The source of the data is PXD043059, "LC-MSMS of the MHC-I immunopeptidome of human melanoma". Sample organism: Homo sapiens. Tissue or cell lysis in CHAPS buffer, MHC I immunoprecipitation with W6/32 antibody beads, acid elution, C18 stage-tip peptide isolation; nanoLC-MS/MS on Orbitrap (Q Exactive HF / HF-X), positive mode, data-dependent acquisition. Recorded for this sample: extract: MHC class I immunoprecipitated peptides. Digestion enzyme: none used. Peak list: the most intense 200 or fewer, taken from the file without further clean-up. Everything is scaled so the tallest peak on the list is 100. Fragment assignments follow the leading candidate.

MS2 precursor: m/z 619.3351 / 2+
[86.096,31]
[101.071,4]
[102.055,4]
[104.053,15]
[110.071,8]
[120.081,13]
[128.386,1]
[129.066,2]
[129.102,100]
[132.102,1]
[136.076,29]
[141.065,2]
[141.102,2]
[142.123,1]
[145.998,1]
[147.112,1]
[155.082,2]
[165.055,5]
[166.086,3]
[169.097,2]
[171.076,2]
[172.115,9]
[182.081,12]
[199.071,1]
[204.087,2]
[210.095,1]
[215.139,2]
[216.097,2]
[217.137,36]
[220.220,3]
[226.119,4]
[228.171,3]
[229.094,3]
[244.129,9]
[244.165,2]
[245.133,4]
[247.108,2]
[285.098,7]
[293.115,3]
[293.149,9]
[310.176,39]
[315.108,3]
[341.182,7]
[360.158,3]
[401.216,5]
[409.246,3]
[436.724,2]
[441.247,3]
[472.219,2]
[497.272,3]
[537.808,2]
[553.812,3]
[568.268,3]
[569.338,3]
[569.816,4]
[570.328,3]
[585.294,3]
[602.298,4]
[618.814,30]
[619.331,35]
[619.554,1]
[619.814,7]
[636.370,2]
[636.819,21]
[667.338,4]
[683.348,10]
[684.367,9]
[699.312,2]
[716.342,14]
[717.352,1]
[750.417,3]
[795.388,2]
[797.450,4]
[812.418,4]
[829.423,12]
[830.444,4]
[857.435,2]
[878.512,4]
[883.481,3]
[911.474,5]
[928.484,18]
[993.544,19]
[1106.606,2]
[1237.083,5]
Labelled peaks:
86.10: imm. L/I
104.05: imm. M
136.08: imm. Y
182.08: y1
217.14: a2
228.17: internal VK
229.09: internal NN
244.13: internal DK
293.15: y2-17
310.18: y2
360.16: b3
409.25: y3
441.25: internal NNLV
497.27: y8^2+
553.81: y9^2+
602.30: b5
619.33: precursor^2+
636.37: y5
699.31: b6-17
716.34: b6
750.42: y6
829.42: b7
878.51: y7
911.47: b8-17
928.48: b8
993.54: y8
1106.61: y9
Peptide call: MLDKNNLVKY - 99%
Chemical formula: C55H92N14O16S | Calculated mass: 1236.6536 Da | Precursor mass error: +1.6 ppm | Explained intensity: 49% | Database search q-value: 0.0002 | Protein match: U5 small nuclear ribonucleoprotein 200 kDa helicase (SNRNP200, O75643) | Protein positions: 963-972 | Protein's organism: Homo sapiens | Measured neutral mass: 1236.656 Da | Residues the ladder does not order: none